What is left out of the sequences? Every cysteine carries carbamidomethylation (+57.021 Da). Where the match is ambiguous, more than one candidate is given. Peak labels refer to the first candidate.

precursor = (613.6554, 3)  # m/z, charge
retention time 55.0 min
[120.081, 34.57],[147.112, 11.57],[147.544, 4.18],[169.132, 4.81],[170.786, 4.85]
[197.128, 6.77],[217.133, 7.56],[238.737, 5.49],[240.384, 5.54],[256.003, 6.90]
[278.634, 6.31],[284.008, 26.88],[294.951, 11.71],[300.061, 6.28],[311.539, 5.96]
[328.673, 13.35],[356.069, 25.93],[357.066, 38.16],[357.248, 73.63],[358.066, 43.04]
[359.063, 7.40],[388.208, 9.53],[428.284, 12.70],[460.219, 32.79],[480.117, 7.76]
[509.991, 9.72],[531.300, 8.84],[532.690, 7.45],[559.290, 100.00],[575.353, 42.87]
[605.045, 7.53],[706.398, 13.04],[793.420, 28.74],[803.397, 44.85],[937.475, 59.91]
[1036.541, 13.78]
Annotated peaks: [(559.290, "b5"), (357.248, "y3"), (937.475, "y9"), (803.397, "b7"), (575.353, "y5"), (120.081, "F immonium"), (460.219, "PSFQ internal"), (793.420, "y7"), (1036.541, "y10"), (706.398, "y6"), (428.284, "y4"), (147.112, "y1"), (388.208, "y7-18^2"), (197.128, "b2"), (169.132, "a2")]
Leading candidate: VPSFQPFVGSSMFAPLK (99%)
Modified residues: none; Molecular formula: C88H131N19O22S; Theoretical neutral mass: 1837.9437 Da; Precursor mass error: +0.4 ppm; Share of listed intensity explained: 65%; Cleavages seen: 10 of 16; From protein: Mediator of RNA polymerase II transcription subunit 13-like (MED13L, Q71F56); Location: 938-954; Taxon: Homo sapiens; Observed mass: 1837.944 Da

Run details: Sample source (organism): Homo sapiens. Proteins were cut into peptides with trypsin. MS2 fragmentation method: HCD.